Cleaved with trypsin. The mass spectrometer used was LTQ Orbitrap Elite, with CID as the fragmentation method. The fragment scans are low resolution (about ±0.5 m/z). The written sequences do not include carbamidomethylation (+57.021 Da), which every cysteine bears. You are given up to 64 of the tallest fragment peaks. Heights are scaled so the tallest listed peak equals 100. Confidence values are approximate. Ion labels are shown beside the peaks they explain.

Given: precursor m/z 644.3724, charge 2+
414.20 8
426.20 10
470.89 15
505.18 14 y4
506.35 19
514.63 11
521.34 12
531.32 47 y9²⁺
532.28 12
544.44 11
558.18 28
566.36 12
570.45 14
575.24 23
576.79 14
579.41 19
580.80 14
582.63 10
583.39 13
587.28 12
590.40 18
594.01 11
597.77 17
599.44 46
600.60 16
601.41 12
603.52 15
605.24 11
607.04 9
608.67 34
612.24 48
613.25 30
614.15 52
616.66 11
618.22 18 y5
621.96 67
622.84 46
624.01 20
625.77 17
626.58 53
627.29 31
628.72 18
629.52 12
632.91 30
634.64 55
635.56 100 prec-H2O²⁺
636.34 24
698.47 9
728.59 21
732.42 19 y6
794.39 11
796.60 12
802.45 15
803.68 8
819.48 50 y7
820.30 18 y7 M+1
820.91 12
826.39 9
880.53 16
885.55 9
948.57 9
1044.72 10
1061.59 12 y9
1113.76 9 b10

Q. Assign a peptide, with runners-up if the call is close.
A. ILNKSNITQTR
How sure: 0.99